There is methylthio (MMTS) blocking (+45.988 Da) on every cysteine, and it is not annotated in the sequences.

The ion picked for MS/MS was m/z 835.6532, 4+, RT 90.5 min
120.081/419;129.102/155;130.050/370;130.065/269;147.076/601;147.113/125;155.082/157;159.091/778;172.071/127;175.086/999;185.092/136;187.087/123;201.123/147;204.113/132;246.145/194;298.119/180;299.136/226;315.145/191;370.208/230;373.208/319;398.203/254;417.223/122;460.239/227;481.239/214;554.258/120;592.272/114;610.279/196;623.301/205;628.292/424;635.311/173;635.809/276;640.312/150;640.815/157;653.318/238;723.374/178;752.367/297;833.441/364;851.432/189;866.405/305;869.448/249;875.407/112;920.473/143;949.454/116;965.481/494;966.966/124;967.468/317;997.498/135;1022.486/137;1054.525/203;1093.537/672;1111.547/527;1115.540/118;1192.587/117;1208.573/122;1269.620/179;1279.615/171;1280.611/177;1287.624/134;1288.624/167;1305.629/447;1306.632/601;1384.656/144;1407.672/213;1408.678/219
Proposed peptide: unidentified
Precursor neutral mass: 3338.584 Da

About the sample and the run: This one is from Marchantia polymorpha. Proteins were cut into peptides with trypsin. Run on Orbitrap Exploris 480, fragmented with HCD.